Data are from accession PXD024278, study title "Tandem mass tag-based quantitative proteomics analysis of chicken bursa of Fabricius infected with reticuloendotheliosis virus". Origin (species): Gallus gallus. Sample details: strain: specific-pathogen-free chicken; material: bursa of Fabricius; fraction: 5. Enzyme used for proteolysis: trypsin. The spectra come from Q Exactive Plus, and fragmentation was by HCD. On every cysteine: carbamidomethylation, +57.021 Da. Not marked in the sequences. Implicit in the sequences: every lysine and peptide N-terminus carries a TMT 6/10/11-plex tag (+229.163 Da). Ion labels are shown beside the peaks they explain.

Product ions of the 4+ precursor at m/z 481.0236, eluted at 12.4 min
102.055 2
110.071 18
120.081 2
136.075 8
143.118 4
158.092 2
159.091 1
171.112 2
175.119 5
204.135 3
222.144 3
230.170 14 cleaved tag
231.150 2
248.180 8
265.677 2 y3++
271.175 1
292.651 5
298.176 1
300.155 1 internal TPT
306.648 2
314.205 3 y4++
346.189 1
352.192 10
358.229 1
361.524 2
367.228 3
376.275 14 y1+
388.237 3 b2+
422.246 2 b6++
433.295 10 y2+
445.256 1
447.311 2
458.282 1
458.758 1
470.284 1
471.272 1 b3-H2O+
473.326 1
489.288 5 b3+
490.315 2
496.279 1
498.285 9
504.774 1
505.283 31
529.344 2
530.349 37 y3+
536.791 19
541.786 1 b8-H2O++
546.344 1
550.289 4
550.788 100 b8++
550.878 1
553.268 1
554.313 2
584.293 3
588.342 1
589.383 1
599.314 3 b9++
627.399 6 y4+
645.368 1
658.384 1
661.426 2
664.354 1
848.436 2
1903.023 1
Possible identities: {"TGTPTRPCPPPPGK": "high"}
Chemical formula: C79[13C]8H143N21[15N]2O23S | Mass error: -0.2 ppm | Matched intensity: 53%